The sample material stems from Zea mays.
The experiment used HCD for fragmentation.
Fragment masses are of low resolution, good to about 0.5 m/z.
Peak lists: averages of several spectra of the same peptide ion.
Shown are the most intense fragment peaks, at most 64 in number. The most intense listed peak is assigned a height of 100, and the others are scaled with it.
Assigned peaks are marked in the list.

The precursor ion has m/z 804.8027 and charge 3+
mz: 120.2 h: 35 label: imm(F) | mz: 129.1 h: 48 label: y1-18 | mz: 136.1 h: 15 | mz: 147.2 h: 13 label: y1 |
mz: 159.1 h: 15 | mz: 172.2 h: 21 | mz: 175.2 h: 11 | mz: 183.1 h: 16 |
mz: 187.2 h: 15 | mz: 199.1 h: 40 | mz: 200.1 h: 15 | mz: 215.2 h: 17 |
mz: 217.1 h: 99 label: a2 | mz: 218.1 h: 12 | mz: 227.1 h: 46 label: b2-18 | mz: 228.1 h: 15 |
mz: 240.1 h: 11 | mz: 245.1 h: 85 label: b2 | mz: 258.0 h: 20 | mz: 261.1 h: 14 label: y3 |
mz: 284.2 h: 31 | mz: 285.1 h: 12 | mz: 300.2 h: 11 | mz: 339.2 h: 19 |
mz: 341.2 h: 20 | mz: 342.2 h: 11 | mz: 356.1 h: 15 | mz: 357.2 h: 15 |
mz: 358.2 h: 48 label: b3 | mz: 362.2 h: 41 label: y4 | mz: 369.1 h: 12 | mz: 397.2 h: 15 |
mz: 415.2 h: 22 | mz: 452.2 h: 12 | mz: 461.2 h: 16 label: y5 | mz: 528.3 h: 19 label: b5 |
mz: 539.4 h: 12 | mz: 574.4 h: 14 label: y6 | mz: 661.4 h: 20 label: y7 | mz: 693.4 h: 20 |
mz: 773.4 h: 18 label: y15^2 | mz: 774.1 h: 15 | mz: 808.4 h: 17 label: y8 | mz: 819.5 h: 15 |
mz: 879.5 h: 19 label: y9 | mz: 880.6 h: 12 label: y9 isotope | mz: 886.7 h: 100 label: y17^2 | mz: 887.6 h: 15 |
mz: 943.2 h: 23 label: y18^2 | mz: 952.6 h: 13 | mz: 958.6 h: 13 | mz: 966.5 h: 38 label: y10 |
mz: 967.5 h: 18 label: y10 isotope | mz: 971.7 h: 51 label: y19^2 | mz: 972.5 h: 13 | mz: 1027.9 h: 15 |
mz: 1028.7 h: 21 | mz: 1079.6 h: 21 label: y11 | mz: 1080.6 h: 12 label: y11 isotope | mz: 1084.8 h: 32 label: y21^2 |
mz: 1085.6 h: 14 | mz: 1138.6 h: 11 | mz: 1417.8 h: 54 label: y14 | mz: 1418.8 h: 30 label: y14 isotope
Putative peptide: MILLGLPEKPLQISAFSLVTGGK
ID confidence: 99%
Formula: C112H190N26O30S | Theoretical neutral mass: 2411.3862 Da | Matched intensity: 61% | Order taken from the database: M1-I2, P7-E8, P10-Q12